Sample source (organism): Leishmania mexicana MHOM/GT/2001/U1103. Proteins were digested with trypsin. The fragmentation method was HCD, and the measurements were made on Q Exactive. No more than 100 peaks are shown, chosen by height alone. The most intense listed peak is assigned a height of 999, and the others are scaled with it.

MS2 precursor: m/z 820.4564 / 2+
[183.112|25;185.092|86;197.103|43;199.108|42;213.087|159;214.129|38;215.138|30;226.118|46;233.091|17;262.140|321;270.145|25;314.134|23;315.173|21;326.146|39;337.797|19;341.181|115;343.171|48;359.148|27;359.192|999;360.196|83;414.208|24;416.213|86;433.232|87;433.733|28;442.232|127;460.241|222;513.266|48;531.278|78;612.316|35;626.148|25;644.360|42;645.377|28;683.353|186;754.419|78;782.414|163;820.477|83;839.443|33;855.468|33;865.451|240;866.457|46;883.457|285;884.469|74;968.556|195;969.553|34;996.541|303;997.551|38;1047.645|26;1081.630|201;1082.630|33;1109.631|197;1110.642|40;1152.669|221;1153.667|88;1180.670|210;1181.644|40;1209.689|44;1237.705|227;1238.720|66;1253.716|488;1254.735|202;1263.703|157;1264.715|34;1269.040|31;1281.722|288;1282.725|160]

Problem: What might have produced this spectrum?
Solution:
1. GREAPTAVTILATPDK (prob. 0.99)

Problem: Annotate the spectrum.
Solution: 185.092 = PD-CO internal, 197.103 = b2-NH3, 199.108 = PT internal, 213.087 = PD internal, 214.129 = b2, 215.138 = TI internal, 262.140 = y2, 270.145 = APT internal, 314.134 = TPD internal, 315.173 = a3, 326.146 = b3-NH3, 341.181 = y3-H2O, 343.171 = b3, 359.192 = y3, 360.196 = y3 isotope, 414.208 = b4, 433.232 = b9-H2O++, 433.733 = b9-H2O++ isotope, 442.232 = b9++, 460.241 = y4, 513.266 = y5-H2O, 531.278 = y5, 612.316 = b6, 644.360 = y6, 683.353 = b7, 754.419 = a8, 782.414 = b8, 855.468 = a9, 865.451 = b9-H2O, 866.457 = b9-H2O isotope, 883.457 = b9, 968.556 = a10, 969.553 = a10 isotope, 996.541 = b10, 997.551 = b10 isotope, 1081.630 = a11, 1082.630 = a11 isotope, 1109.631 = b11, 1110.642 = b11 isotope, 1152.669 = a12, 1153.667 = a12 isotope, 1180.670 = b12, 1209.689 = y12-NH3, 1253.716 = a13, 1263.703 = b13-H2O, 1264.715 = b13-H2O isotope, 1281.722 = b13, 1282.725 = b13 isotope

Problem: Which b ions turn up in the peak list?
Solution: b2, b3, b4, b6, b7, b8, b9, b10, b11, b12 and b13.